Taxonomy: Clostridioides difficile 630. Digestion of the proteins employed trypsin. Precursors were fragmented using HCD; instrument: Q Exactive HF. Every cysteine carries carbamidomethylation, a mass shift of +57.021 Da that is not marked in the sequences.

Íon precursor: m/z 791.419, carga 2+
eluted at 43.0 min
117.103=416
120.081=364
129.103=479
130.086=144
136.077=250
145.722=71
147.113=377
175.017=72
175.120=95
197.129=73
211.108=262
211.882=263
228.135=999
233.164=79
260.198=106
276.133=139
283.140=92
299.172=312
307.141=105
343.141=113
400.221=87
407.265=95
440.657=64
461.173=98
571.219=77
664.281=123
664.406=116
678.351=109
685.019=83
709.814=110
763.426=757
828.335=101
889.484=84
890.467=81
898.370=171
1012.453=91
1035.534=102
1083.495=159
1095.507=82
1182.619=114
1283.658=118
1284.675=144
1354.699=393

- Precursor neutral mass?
  1580.823 Da, the result of (m/z minus 1.00728) times 2.

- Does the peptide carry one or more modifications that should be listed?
  Modifications to report: none.

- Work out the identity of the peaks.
  y1 +K: 147.113
y2 +I: 260.198
y3 +F: 407.265
y5 +KE: 664.406
y8 +QQD: 1035.534
y9 +F: 1182.619
y10 +T: 1283.658
y11 +A: 1354.699
b2 +VQ: 228.135
b3 +A: 299.172
b4 +T: 400.221
y1-H2O: 129.103
y1-NH3: 130.086
y7-H2O: 889.484
y7-NH3: 890.467
b2-NH3: 211.108
int FQ: 276.133
imm. F: 120.081

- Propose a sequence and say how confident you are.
  VQATFQQDKEFIK
Confidence in the match: confident
Alternative assignments: none close

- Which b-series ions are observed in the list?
  b2, b3 and b4.